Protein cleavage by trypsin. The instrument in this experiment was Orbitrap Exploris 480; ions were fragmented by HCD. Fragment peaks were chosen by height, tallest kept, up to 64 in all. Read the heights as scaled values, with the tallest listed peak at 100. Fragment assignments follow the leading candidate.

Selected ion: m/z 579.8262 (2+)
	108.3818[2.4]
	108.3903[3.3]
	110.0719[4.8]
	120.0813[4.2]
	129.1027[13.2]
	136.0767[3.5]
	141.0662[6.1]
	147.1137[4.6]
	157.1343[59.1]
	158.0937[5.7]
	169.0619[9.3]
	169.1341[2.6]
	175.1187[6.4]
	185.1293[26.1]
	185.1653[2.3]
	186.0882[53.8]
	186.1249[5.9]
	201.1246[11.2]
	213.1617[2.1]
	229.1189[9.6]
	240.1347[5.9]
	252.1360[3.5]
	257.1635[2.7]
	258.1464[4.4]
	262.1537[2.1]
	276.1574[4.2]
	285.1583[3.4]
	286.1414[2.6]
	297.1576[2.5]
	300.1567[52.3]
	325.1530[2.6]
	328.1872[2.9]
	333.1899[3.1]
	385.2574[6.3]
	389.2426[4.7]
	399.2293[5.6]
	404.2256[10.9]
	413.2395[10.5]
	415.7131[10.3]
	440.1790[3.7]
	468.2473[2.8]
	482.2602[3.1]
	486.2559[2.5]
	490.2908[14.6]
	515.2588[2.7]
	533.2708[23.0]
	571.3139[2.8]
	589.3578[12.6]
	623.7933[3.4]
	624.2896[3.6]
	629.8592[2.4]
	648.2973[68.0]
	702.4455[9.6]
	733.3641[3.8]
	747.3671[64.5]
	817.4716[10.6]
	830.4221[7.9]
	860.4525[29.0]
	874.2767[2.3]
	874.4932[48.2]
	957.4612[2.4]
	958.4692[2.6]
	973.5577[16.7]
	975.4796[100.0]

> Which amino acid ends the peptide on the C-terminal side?
The residue is lysine (K).

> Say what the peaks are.
129.1027 y1-H2O+, 147.1137 y1+, 158.0937 a2+, 169.0619 b2-NH3+, 186.0882 b2+, 257.1635 a3+, 258.1464 y2-H2O+, 276.1574 y2+, 285.1583 b3+, 286.1414 internal GDI, 325.1530 b4-NH3+, 328.1872 internal DIV, 389.2426 y3+, 440.1790 b5-NH3+, 490.2908 y4+, 571.3139 prec-NH3++, 589.3578 y5+, 702.4455 y6+, 817.4716 y7+, 874.4932 y8+, 973.5577 y9+

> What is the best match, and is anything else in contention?
1) ANVGDIVTIEK (confidence 0.99)
Probable second peptide in the scan: AIDLVDEAASR/2 at m/z 580.30, with 175.1187 y1+, 185.1293 b2+, 262.1537 y2+, 300.1567 b3+, 333.1899 y3+, 404.2256 y4+, 413.2395 b4+, 533.2708 y5+, 648.2973 y6+, 747.3671 y7+, 860.4525 y8+, 975.4796 y9+